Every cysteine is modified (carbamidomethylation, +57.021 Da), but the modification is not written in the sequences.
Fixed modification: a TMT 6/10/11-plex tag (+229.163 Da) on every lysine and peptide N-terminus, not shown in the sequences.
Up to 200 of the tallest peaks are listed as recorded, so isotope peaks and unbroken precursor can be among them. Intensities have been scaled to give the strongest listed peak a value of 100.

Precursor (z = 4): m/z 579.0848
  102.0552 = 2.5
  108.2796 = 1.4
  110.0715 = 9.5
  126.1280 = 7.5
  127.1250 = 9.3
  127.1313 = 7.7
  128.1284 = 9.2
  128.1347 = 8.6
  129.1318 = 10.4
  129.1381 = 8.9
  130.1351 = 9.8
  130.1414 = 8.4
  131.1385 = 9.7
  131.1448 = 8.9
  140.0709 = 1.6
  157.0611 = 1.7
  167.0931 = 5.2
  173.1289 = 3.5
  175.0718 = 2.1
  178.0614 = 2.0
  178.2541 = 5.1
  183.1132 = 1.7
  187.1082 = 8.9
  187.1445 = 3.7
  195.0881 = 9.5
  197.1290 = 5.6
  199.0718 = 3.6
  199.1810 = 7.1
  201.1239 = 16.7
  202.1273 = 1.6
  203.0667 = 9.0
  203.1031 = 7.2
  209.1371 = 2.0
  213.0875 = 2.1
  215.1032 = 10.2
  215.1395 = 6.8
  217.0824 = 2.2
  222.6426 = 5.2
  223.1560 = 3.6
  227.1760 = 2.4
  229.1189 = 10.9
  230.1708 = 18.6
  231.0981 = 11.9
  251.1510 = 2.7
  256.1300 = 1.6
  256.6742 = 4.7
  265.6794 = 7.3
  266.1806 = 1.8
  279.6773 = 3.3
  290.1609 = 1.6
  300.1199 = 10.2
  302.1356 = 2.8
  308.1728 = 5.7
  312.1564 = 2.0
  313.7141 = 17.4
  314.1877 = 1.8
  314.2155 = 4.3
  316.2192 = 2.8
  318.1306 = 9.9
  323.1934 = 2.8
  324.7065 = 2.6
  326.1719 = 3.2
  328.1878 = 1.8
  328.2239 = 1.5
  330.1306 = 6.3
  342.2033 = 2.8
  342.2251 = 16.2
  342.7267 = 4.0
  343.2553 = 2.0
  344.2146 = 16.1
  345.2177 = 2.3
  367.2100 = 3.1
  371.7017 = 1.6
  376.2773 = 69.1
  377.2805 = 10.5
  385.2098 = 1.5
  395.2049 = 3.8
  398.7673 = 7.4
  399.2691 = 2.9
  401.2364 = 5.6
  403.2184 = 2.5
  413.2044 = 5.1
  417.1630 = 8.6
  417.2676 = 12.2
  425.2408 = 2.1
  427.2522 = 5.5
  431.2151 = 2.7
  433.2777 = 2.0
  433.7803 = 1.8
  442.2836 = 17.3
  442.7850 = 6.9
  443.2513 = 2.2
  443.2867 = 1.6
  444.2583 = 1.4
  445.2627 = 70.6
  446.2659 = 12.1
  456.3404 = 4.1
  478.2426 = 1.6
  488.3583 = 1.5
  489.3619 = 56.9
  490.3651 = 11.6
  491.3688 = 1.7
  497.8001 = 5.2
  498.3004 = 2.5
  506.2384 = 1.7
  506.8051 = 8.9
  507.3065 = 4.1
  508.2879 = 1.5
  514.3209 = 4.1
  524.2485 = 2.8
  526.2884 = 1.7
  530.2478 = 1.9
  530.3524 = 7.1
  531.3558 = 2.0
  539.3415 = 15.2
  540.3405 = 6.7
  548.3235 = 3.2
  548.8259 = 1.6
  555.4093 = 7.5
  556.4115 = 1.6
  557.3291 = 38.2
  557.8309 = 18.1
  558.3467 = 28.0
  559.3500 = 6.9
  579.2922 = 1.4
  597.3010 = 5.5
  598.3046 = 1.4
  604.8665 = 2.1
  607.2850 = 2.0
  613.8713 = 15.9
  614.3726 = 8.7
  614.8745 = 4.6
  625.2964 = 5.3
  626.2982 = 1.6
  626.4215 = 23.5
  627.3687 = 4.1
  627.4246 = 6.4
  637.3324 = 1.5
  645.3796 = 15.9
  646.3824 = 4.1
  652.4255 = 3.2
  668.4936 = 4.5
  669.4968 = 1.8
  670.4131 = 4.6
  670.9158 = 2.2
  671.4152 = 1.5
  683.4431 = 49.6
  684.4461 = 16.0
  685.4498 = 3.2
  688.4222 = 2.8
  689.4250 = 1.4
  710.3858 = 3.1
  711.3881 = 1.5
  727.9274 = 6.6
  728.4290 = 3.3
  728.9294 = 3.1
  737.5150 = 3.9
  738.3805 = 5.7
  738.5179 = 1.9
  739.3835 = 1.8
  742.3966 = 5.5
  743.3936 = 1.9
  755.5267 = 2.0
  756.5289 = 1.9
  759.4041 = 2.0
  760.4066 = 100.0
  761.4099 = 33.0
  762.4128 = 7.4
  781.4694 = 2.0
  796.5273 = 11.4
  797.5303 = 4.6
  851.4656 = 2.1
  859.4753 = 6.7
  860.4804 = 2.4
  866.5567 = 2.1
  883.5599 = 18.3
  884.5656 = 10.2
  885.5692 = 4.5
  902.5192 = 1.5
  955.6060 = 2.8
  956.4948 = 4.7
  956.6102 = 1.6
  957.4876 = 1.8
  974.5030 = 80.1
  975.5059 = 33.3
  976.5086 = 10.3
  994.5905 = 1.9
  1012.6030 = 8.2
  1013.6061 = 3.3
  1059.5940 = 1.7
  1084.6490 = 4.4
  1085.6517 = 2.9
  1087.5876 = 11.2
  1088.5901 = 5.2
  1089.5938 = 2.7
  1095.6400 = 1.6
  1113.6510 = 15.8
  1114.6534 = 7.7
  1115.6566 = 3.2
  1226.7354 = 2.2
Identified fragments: 376.2773 y1, 489.3619 y2, 626.4215 y3, 313.7141 y3^2, 683.4431 y4, 342.2251 y4^2, 796.5273 y5, 398.7673 y5^2, 883.5599 y6, 442.2836 y6^2, 1012.6030 y7, 506.8051 y7^2, 1113.6510 y8, 557.3291 y8^2, 1226.7354 y9, 613.8713 y9^2, 670.4131 y10^2, 727.9274 y11^2, 344.2146 b1, 445.2627 b2, 558.3467 b3, 645.3796 b4, 760.4066 b5, 859.4753 b6, 974.5030 b7, 1087.5876 b8, 433.2777 y6-H2O^2, 994.5905 y7-H2O, 497.8001 y7-H2O^2, 1095.6400 y8-H2O, 548.3235 y8-H2O^2, 604.8665 y9-H2O^2, 427.2522 b2-H2O, 627.3687 b4-H2O, 742.3966 b5-H2O, 956.4948 b7-H2O, 316.2192 a1, 417.2676 a2, 530.3524 a3, 1059.5940 a8, 167.0931 int(GH-CO), 173.1289 int(IS-CO), 175.0718 int(SD-CO), 183.1132 int(IS-H2O), 187.1082 int(DV-CO), 187.1445 int(TI-CO), 195.0881 int(GH), 197.1290 int(TI-H2O), 199.0718 int(ES-H2O), 199.1810 int(LI-CO), 201.1239 int(IS), 203.0667 int(SD), 203.1031 int(TE-CO), 213.0875 int(TE-H2O), 215.1032 int(DV), 215.1395 int(TI), 217.0824 int(ES), 223.1560 int(HI-CO), 227.1760 int(LI), 229.1189 int(DL), 231.0981 int(TE), 251.1510 int(HI), 300.1199 int(TES-H2O), 302.1356 int(SDV), 308.1728 int(LGH), 318.1306 int(TES), 328.1878 int(VDL), 328.2239 int(LIT), 330.1306 int(DVD), 342.2033 int(DLI), 395.2049 int(SLGH), 417.1630 int(SDVD), 431.2151 int(ITES), 443.2513 int(DLIT), 102.0552 imm(E), 110.0715 imm(H), 230.1708 tag ion, 126.1280 reporter ion, 127.1250 reporter ion, 127.1313 reporter ion, 128.1284 reporter ion, 128.1347 reporter ion, 129.1318 reporter ion, 129.1381 reporter ion, 130.1351 reporter ion, 130.1414 reporter ion, 131.1385 reporter ion, 131.1448 reporter ion, 202.1273 int(IS) 13C, 314.2155 y3^2 13C, 342.7267 y4^2 13C, 345.2177 b1 13C, 377.2805 y1 13C, 399.2691 y5^2 13C, 433.7803 y6-H2O^2 13C, 442.7850 y6^2 13C, 443.2867 y6^2 13C2, 446.2659 b2 13C, 490.3651 y2 13C, 491.3688 y2 13C2, 498.3004 y7-H2O^2 13C, 507.3065 y7^2 13C, 531.3558 a3 13C, 548.8259 y8-H2O^2 13C, 557.8309 y8^2 13C, 559.3500 b3 13C, 614.3726 y9^2 13C, 614.8745 y9^2 13C2, 627.4246 y3 13C, 646.3824 b4 13C, 670.9158 y10^2 13C, 671.4152 y10^2 13C2, 684.4461 y4 13C, 685.4498 y4 13C2, 728.4290 y11^2 13C, 728.9294 y11^2 13C2, 743.3936 b5-H2O 13C, 761.4099 b5 13C, 762.4128 b5 13C2, 797.5303 y5 13C, 860.4804 b6 13C, 884.5656 y6 13C, 885.5692 y6 13C2, 975.5059 b7 13C, 976.5086 b7 13C2, 1013.6061 y7 13C, 1088.5901 b8 13C, 1089.5938 b8 13C2, 1114.6534 y8 13C, 1115.6566 y8 13C2
Putative IDs:
* NTISDVDLITESLGHIK	almost certain
PTMs: only the fixed ones; Chemical formula: C96[13C]8H175N23[15N]2O33; Precursor mass error: +4.7 ppm; Bonds covered: 16 of 16; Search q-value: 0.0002; Protein's organism: Desulfitobacterium hafniense; Order taken from the database: none

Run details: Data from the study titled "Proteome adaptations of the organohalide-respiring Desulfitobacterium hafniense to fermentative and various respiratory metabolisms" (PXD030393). The specimen is from Desulfitobacterium hafniense DCB-2. Conditions of this sample: strain: DCB-2; material: cells; extract: OFF-Gel peptide fraction; fraction: 02. For digestion, trypsin was used. Acquisition details: instrument Orbitrap Fusion Lumos, fragmentation HCD.